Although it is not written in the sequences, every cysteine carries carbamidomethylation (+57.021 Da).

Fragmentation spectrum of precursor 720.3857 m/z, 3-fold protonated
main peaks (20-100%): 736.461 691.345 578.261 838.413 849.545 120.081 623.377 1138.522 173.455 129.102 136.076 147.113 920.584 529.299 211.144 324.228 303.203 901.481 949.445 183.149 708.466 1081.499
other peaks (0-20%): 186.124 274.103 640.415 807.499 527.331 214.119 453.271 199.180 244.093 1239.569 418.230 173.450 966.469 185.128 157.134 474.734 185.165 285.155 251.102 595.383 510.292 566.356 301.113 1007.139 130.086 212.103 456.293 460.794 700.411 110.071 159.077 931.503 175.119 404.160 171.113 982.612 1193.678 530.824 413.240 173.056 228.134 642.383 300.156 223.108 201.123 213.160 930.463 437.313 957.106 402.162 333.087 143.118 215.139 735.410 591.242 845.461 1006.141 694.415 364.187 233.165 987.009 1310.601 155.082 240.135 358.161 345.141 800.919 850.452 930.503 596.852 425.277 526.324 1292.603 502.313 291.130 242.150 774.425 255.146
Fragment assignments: 120.081 is Imm-F; 129.102 is y1-H2O; 130.086 is y1-NH3; 143.118 is int GI-CO; 147.113 is y1; 157.134 is int IA-CO; 159.077 is int TG; 171.113 is int GI; 173.056 is int GD; 183.149 is a2; 185.128 is int IA; 211.144 is b2; 244.093 is int DQ; 274.103 is int TGD; 300.156 is int LEG; 301.113 is int GDQ; 303.203 is y3; 324.228 is b3; 333.087 is int CDG; 345.141 is int ATGD; 402.162 is int TGDQ; 413.240 is int LLEG; 418.230 is y4; 437.313 is b4; 453.271 is int PLLE; 474.734 is y8-H2O^2; 510.292 is int PLLEG; 566.356 is b5; 578.261 is y5; 595.383 is a6; 623.377 is b6; 691.345 is y6; 708.466 is a7; 736.461 is b7; 838.413 is y7; 849.545 is b8; 920.584 is b9; 949.445 is y8-NH3; 966.469 is y8; 1081.499 is y9; 1138.522 is y10; 1193.678 is b12; 1239.569 is y11; 1292.603 is y12-H2O; 1310.601 is y12
Proposed peptides:
#1 IPLLEGIIATGDQFICDGVK: confident, 99%
Elemental formula: C97H159N23O30S
Precursor mass error: +0.4 ppm
Matched intensity: 65%
Bonds covered: 17 of 19
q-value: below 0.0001
Organism: Sulfurospirillum multivorans
Observed mass: 2158.135 Da
Residues the ladder does not order: I1-P2, G18-V19

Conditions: Organisms in this study: Sulfurospirillum multivorans and Sulfurospirillum cavolei NBRC 109482. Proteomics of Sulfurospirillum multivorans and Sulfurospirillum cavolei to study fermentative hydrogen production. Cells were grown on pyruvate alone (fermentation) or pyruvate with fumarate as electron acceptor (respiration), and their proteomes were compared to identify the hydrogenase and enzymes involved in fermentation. Cells lysed by bead mill; crude extract run briefly into SDS gel, band excised, reduced, alkylated, trypsin digested, ZipTip desalted; nano-LC C18 90 min gradient, Orbitrap Fusion DDA with HCD. Protease: trypsin. The instrument was Orbitrap Fusion, and the fragmentation method was HCD.